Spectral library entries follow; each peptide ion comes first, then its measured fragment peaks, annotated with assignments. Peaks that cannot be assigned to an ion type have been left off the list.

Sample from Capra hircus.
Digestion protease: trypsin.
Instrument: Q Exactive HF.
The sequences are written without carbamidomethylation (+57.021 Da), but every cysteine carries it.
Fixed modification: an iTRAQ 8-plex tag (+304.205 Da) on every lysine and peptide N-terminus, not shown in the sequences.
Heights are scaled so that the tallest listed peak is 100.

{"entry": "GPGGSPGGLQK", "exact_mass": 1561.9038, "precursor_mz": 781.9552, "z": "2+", "data": [[101.071,6,"imm(Q)"],[212.103,16,"int PGG"],[299.136,8,"int PGGS"],[325.188,11,"int PGGL"],[362.229,100,"b1"],[451.313,46,"y1"],[452.287,5,"y6^2+"],[516.304,14,"b3"],[562.347,11,"y2-NH3"],[573.326,21,"b4"],[579.374,13,"y2"],[632.362,20,"a5"],[642.343,19,"b5-H2O"],[660.358,42,"b5"],[692.456,8,"y3"],[749.478,8,"y4"],[806.500,10,"y5"],[871.453,26,"b8"],[903.551,58,"y6"],[956.545,9,"a9"],[984.539,14,"b9"],[990.588,7,"y7"],[1047.612,7,"y8"],[1112.591,11,"b10"],[1183.665,3,"y10-H2O"],[1201.683,21,"y10"]]}
Posterior probability: 99%

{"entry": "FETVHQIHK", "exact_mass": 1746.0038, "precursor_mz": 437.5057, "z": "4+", "data": [[101.071,5,"imm(Q)"],[102.055,23,"imm(E)"],[110.071,100,"imm(H)"],[294.691,6,"y2^2+"],[305.208,15,"cleaved tag"],[338.181,3,"int TVH"],[406.748,3,"y4-NH3^2+"],[424.280,6,"a1"],[451.315,23,"y1"],[452.273,19,"b1"],[483.789,5,"y5^2+"],[523.782,2,"b6^2+"],[581.315,11,"b2"],[588.375,13,"y2"],[664.356,6,"b3-H2O"],[682.368,4,"b3"],[701.449,6,"y3"],[763.420,2,"b4-H2O"],[781.449,4,"b4"]]}
Posterior probability: 99%

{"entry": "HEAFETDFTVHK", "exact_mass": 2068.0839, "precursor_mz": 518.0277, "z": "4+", "data": [[102.055,15,"imm(E)"],[110.071,100,"imm(H)"],[173.092,3,"int EA-CO"],[183.076,1,"int EA-H2O"],[201.088,3,"int EA"],[217.082,3,"int TD"],[219.113,3,"int AF"],[221.637,34,"b1^2+"],[237.134,2,"int VH"],[249.124,6,"int FT"],[263.103,2,"int DF"],[286.159,29,"b2^2+"],[294.690,22,"y2^2+"],[305.208,9,"cleaved tag"],[312.671,1,"b3-H2O^2+"],[321.677,21,"b3^2+"],[344.223,2,"y3^2+"],[394.747,2,"y4^2+"],[395.211,5,"b4^2+"],[414.274,6,"a1"],[442.267,18,"b1"],[451.314,27,"y1"],[459.733,7,"b5^2+"],[468.279,1,"y5^2+"],[493.191,2,"int FETD"],[501.252,3,"b6-H2O^2+"],[510.253,1,"b6^2+"],[543.316,1,"a2"],[558.763,5,"b7-H2O^2+"],[567.769,10,"b7^2+"],[571.308,6,"b2"],[588.373,19,"y2"],[642.347,7,"b3"],[687.442,4,"y3"],[789.412,3,"b4"],[918.461,2,"b5"],[935.562,1,"y5"],[1134.529,4,"b7"]]}
Posterior probability: 99%

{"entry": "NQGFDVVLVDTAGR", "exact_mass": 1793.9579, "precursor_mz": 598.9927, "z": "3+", "data": [[101.071,8,"imm(Q)"],[112.087,6,"imm(R-NH3)"],[158.092,12,"y1-NH3"],[173.092,2,"int TA"],[175.119,23,"y1"],[177.100,6,"int GF-CO"],[185.165,18,"int VL-CO"],[199.072,4,"int DT-H2O"],[205.098,4,"int GF"],[213.160,9,"int VL"],[215.115,7,"y2-NH3"],[217.082,3,"int DT"],[232.140,7,"y2"],[263.103,6,"int FD"],[286.149,7,"y3-NH3"],[303.177,8,"y3"],[305.210,8,"cleaved tag"],[314.172,3,"int DVV"],[316.152,4,"int VDT"],[320.123,6,"int GFD"],[345.138,2,"int DTAG"],[386.213,5,"y4-H2O"],[387.197,5,"y4-NH3"],[404.225,53,"y4"],[419.252,32,"b1"],[501.243,4,"y5-H2O"],[502.225,4,"y5-NH3"],[519.249,38,"y5"],[547.311,19,"b2"],[587.302,6,"b3-NH3"],[604.331,28,"b3"],[618.320,46,"y6"],[713.389,4,"y7-H2O"],[723.403,3,"a4"],[731.404,45,"y7"],[751.398,8,"b4"],[830.472,22,"y8"],[849.398,8,"b5-NH3"],[866.427,100,"b5"],[929.545,3,"y9"],[965.496,27,"b6"],[1044.570,4,"y10"],[1064.560,8,"b7"]]}
Posterior probability: 99%

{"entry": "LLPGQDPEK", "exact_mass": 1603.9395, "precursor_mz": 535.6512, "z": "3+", "data": [[101.071,13,"imm(Q)"],[102.055,6,"imm(E)"],[283.140,19,"int PGQ"],[301.115,4,"int GQD"],[305.208,20,"cleaved tag"],[330.204,2,"y3-H2O^2+"],[339.208,20,"y3^2+"],[390.298,12,"a1"],[398.167,31,"int PGQD"],[418.293,100,"b1"],[451.314,37,"y1"],[503.383,12,"a2"],[531.377,42,"b2"],[562.348,9,"y2-H2O"],[580.357,19,"y2"],[659.394,1,"y3-H2O"],[677.409,32,"y3"],[685.452,5,"b4"],[792.435,3,"y4"],[928.537,2,"b6"]]}
Posterior probability: 99%

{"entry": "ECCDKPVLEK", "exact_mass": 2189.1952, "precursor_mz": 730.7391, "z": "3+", "data": [[133.043,11,"imm(C(cam))"],[305.208,37,"cleaved tag"],[310.210,8,"int PVL"],[406.254,10,"a1"],[434.251,78,"b1"],[436.089,8,"int CCD"],[445.279,5,"y5^2+"],[451.315,55,"y1"],[562.346,16,"y2-H2O"],[566.289,11,"a2"],[580.357,32,"y2"],[594.280,21,"b2"],[651.320,28,"b5^2+"],[661.436,12,"y6^2+"],[693.442,40,"y3"],[699.847,11,"b6^2+"],[726.309,11,"a3"],[749.381,13,"b7^2+"],[754.312,11,"b3"],[869.340,100,"b4"],[889.562,41,"y5"]]}
Posterior probability: 99%